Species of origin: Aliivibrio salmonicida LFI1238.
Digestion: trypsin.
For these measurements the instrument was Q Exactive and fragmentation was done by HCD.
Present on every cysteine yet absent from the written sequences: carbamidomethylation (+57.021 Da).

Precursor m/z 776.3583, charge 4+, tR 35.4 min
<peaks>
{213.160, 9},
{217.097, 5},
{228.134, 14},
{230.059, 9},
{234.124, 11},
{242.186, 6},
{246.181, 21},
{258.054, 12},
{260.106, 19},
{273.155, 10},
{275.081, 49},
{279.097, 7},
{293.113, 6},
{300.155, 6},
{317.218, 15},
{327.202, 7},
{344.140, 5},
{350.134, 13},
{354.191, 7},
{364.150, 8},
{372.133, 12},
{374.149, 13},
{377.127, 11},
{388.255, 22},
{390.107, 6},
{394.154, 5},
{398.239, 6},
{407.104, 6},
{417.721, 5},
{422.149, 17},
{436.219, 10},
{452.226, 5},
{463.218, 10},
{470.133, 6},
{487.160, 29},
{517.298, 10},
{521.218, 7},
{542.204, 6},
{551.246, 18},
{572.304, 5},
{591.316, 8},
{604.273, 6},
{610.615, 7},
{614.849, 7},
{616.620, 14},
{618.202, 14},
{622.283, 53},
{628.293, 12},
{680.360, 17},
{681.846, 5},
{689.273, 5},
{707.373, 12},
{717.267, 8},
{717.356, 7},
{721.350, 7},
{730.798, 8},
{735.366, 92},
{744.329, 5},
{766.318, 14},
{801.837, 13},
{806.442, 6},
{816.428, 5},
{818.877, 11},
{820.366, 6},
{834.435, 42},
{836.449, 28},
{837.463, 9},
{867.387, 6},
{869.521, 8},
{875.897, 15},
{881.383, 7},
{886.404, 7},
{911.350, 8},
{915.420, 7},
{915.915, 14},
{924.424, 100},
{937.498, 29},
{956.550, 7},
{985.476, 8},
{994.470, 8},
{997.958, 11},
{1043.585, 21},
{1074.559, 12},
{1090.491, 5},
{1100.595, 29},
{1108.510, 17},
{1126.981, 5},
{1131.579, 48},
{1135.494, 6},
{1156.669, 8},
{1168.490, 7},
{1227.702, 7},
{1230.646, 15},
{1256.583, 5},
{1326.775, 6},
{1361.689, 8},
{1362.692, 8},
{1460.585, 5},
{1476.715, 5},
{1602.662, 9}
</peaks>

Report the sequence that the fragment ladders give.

The precursor is at m/z 776.3583, its charge is 4+, and its neutral mass is 3101.404 Da.

y ions: C-terminus first, starting mass water plus a proton (19.018):
y2 246.181: +227.163 = a gap that may be K + V (this step gives no order)
y3 317.218: +71.037 = A
y4 388.255: +71.037 = A
y5 517.298: +129.043 = E
y6 680.360: +163.062 = Y
y(n) 836.449: +156.089 = a gap that may be R, or G + V (this step gives no order)
y(n) 937.498: +101.049 = T
y(n) 1074.559: +137.061 = H
y(n) 1131.579: +57.020 = G
y(n) 1230.646: +99.067 = V
y(n) 1361.689: +131.043 = M
y(n) 1476.715: +115.026 = D
Step from the last y ion to MH+: 1625.70 = a gap, not read here

The b series goes from the N-terminus, and its starting value is a proton (1.007):
b(n) 273.155: +272.148 = a gap, not read here
b(n) 436.219: +163.064 = Y
b(n) 551.246: +115.027 = D
b(n) 622.283: +71.037 = A
b(n) 735.366: +113.083 = L/I
b(n) 834.435: +99.069 = V
b(n) 994.470: +160.035 = C(+57.02)
b(n) 1108.510: +114.040 = N

Across the two ladders, b 1108.510 to the complement of y 1476.715: 518.19 = a gap, not read here

Reading, N- to C-terminus: <gap 272.148>YDALVCN<gap 518.19>DMVGHT<gap 156.089>YEAA<gap 227.163> (unresolved stretches are given as masses). L = Leu or Ile.

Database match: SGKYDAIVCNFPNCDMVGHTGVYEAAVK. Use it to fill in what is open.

- SGK: calculated 272.148, observed 272.148
- FPNC[Carbamidomethyl]: calculated 518.195, observed 518.19
- GV: calculated 156.090, observed 156.089
- VK: calculated 227.163, observed 227.163
Total: 3101.405 Da calculated, 3101.404 Da from the precursor.

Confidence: confident, 99%
Interpreted peaks: 213.160 int IV; 246.181 y2; 260.106 int VC; 273.155 b3; 275.081 int CN; 279.097 int YD; 293.113 int YE; 300.155 int DAI; 317.218 y3; 350.134 int YDA; 364.150 int YEA; 372.133 int PNC; 374.149 int VCN; 388.255 y4; 390.107 int NCD; 407.104 int CDM; 417.721 b8 2+; 422.149 int CNF; 436.219 b4; 463.218 int YDAI; 487.160 int PNCD; 517.298 y5; 521.218 int VCNF; 551.246 b5; 604.273 b6-H2O; 616.620 y17 3+; 618.202 int PNCDM; 622.283 b6; 628.293 b11 2+; 680.360 y6; 707.373 a7; 717.267 int PNCDMV; 717.356 b7-H2O; 735.366 b7; 806.442 a8; 816.428 b8-H2O; 818.877 y15 2+; 834.435 b8; 836.449 y8; 867.387 y16-NH3 2+; 875.897 y16 2+; 915.420 y17-H2O 2+; 915.915 y17-NH3 2+; 924.424 y17 2+; 937.498 y9; 994.470 b9; 997.958 y18 2+; 1074.559 y10; 1090.491 b10-H2O; 1108.510 b10; 1131.579 y11; 1230.646 y12; 1361.689 y13; 1362.692 y13 M+1; 1476.715 y14